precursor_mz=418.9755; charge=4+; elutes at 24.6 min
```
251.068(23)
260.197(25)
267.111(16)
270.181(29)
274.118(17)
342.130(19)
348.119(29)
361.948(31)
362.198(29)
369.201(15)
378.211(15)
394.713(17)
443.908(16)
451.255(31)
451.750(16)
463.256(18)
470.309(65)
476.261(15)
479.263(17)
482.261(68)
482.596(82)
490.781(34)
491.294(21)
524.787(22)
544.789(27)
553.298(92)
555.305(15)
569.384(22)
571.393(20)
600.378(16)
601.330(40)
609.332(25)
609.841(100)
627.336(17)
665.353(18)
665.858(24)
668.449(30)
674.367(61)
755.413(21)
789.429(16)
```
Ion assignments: 479.263 y4, 394.713 y6^2 +H(ox)R, 451.255 y7^2 +L, 524.787 y8^2 +F, 553.298 y9^2 +G, 369.201 y9^3, 609.841 y10^2 +I, 674.367 y11^2 +E, 482.261 y12^3 +P, 361.948 y12^4, 544.789 y9-NH3^2, 601.330 y10-NH3^2, 665.353 y11-H2O^2, 665.858 y11-NH3^2, 342.130 DPE internal, 362.198 y12^4 M+1, 482.596 y12^3 M+1
Peptide call: IDPEIGFLH(ox)RGFQK
Certainty: likely
Lower-ranked matches: -
Measured neutral mass: 1671.873 Da

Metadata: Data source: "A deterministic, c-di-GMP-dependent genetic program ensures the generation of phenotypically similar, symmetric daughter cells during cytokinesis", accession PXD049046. This sample is of Myxococcus xanthus origin. The proteins had been digested by trypsin. Acquisition: HCD on Orbitrap Exploris 480.